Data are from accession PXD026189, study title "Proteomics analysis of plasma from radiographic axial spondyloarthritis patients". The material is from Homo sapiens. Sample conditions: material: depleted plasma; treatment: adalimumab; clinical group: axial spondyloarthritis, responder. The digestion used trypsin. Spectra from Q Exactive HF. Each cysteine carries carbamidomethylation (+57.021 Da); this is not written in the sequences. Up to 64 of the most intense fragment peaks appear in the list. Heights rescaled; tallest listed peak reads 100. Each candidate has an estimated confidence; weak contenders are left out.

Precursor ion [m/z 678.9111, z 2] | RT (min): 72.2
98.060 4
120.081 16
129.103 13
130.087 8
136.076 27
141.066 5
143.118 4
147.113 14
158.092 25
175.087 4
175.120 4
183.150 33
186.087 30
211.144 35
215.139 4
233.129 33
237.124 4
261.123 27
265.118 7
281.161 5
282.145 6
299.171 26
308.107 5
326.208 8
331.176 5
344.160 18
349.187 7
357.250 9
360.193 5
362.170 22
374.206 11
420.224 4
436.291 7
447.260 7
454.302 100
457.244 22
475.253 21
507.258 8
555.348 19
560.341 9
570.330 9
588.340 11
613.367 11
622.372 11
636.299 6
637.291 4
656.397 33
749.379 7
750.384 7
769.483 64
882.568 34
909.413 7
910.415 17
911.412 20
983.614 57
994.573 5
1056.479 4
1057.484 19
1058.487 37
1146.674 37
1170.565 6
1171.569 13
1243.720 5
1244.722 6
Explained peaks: 147.113 y1, 357.250 y3, 454.302 y4, 555.348 y5, 656.397 y6, 769.483 y7, 882.568 y8, 983.614 y9, 1146.674 y10, 1243.720 y11, 622.372 y11++, 211.144 b2, 374.206 b3, 475.253 b4, 588.340 b5, 129.103 y1-H2O, 130.087 y1-NH3, 436.291 y4-H2O, 613.367 y11-H2O++, 457.244 b4-H2O, 570.330 b5-H2O, 183.150 a2, 447.260 a4, 560.341 a5, 215.139 int TI, 233.129 int PY-CO, 237.124 int YT-CO, 261.123 int PY, 265.118 int YT, 344.160 int PYT-H2O, 362.170 int PYT, 136.076 Imm-Y, 1244.722 y11 M+1
Possible identities:
* LPYTIITTPPLK	0.99
Mods: none
Chemical formula: C66H109N13O17
Monoisotopic mass: 1355.8064 Da
Precursor mass error: +0.9 ppm
Backbone bonds with an ion: 10 of 11
From protein: Apolipoprotein B-100 (APOB, P04114)
Residues: 3137-3148
Observed mass: 1355.808 Da
Order taken from the database: P10-L11